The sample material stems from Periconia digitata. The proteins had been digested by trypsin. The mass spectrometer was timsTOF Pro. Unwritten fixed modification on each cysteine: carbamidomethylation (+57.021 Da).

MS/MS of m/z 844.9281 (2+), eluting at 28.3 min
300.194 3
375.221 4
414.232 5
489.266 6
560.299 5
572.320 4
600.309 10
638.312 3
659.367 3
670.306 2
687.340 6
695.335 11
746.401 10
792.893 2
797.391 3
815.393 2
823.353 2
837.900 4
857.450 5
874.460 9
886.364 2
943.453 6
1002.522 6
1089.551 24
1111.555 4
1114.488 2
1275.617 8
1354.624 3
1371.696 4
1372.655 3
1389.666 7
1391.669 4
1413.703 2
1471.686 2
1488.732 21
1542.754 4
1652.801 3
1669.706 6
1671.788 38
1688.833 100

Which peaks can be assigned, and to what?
{"b3": 300.19, "y3": 375.22, "b4": 414.23, "y4": 489.27, "y5": 560.30, "b5": 600.31, "y11++": 638.31, "y6": 659.37, "b6-NH3": 670.31, "b6": 687.34, "y12++": 695.34, "y7": 746.40, "y14-NH3++": 792.89, "b7-H2O": 797.39, "b7": 815.39, "y8": 874.46, "b8": 943.45, "y9": 1002.52, "y10": 1089.55, "b10-H2O": 1111.56, "y11": 1275.62, "y12-NH3": 1372.66, "y12": 1389.67, "b13": 1413.70, "y13-NH3": 1471.69, "y13": 1488.73, "b14": 1542.75}

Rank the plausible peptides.
  SLVNWSQQSVANVEK [99%]

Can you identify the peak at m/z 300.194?
m/z 300.194 = b3; the first 3 residues (SLV), charge 1+.

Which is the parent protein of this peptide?
SEC7 domain-containing protein (PDIGIT_LOCUS282, A0A9W4U0N3), residues 701 to 715.

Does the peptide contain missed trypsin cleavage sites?
None were missed.

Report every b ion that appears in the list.
b3, b4, b5, b6, b7, b8, b13 and b14.